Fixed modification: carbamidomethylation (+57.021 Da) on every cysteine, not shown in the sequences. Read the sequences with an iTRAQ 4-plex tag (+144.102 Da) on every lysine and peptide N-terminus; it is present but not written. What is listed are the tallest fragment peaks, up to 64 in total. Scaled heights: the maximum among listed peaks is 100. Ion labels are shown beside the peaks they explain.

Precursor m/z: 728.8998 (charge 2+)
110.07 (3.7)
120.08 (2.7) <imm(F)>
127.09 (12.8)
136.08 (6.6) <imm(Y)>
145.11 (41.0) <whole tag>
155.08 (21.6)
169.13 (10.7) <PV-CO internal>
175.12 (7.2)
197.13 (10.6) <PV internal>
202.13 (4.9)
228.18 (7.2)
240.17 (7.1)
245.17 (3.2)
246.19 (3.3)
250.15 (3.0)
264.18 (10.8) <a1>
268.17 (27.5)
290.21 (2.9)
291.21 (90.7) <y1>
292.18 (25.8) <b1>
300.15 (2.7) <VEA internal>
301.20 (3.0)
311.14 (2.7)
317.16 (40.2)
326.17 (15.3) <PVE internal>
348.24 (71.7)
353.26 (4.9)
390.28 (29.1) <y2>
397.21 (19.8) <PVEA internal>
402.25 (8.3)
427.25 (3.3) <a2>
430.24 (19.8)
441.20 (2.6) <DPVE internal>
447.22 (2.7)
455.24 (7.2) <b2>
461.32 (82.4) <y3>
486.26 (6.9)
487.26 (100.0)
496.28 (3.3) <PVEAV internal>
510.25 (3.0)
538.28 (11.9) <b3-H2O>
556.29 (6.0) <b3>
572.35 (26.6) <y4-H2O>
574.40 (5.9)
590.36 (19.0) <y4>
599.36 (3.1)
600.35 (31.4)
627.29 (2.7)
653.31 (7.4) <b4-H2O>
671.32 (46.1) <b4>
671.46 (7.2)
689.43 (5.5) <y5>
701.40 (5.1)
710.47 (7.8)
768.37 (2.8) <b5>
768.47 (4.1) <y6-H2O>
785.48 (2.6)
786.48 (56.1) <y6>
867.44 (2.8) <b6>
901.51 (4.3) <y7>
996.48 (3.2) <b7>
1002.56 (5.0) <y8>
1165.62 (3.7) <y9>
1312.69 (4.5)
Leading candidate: FYTDPVEAVK (confidence 99%)
PTMs: only the fixed ones | Chemical formula: C63[13C]6H105N13[15N]2O19 | Intensity explained: 57% | Bond coverage: 9 of 9 | From protein: Succinyl-CoA:3-ketoacid coenzyme A transferase 1, mitochondrial (Oxct1, Q9D0K2) | Location: 42-51 | Protein's organism: Mus musculus | Order taken from the database: none

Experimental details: The origin of the sample is Mus musculus. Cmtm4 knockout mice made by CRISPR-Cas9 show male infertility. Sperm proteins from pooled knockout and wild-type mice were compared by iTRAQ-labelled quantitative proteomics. Experimental condition: material: sperm; itraq mix: Cmtm4 knockout and wild type. The peptides come from proteins digested with trypsin. The spectra were recorded on Q Exactive.